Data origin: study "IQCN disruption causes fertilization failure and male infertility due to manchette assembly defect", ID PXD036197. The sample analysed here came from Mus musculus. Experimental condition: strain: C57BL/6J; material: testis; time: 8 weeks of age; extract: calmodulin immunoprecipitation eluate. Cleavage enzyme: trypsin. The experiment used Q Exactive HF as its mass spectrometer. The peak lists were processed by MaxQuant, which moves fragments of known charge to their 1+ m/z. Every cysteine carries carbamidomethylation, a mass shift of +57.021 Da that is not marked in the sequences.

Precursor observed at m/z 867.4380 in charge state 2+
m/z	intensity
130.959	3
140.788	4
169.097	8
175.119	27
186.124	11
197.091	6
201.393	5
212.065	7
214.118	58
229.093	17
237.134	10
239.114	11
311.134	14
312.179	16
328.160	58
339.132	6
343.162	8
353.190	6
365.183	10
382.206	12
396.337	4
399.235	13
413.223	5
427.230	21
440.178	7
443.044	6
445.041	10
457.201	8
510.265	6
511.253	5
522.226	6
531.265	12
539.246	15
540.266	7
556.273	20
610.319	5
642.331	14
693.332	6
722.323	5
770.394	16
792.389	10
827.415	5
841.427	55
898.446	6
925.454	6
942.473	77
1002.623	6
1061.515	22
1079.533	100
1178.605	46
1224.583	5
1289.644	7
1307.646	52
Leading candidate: ANQLELETHTREHR
Conf.: good, 90%
Mods: none; Elemental formula: C71H116N26O25; Backbone bonds with an ion: 4 of 13; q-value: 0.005; Species: Mus musculus
Matched peaks: y1 = 175.119, y2 = 312.179, a4 = 399.235, b4 = 427.230, b5-NH3 = 539.246, b5 = 556.273, y9 = 1178.605, y10-H2O = 1289.644, y10 = 1307.646